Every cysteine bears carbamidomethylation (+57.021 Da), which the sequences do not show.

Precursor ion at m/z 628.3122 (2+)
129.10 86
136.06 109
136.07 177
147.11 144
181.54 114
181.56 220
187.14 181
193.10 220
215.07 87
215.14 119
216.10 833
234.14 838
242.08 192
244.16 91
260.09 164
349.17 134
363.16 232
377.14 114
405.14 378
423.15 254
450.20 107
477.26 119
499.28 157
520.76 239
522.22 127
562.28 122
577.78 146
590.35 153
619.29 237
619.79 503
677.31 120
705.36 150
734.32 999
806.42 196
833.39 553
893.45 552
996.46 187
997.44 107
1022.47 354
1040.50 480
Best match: TNFSTDIKDSK - 0.99
PTMs: none; Calculated mass: 1254.6092 Da; Precursor error: +0.5 ppm; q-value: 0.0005; Protein match: Plastin-2 (Lcp1, Q61233); Position in protein: 287-297; Observed mass: 1254.610 Da; Cleavage: one end was not made by the enzyme; Order not fixed by the main ion series: none
What each peak is: 129.10 [y1-H2O]; 147.11 [y1]; 216.10 [b2]; 234.14 [y2]; 349.17 [y3]; 363.16 [b3]; 450.20 [b4]; 477.26 [y4]; 520.76 [y9 2+]; 577.78 [y10 2+]; 590.35 [y5]; 619.29 [prec-H2O 2+]; 619.79 [prec-NH3 2+]; 705.36 [y6]; 806.42 [y7]; 893.45 [y8]; 1022.47 [b9]; 1040.50 [y9]

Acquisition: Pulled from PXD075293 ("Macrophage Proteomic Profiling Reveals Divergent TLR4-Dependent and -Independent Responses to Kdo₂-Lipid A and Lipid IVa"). The biological material was derived from Mus musculus. The sample: strain: immortalized bone-marrow-derived macrophages (iBMDM); material: cells; genotype: wild type; treatment: Pam3CSK4 priming then transfected Kdo2-lipid A (double stimulation); time: 6 h priming then 24 h transfection. Protease for the digest: trypsin. Recorded with HCD fragmentation (instrument: LTQ Orbitrap Elite).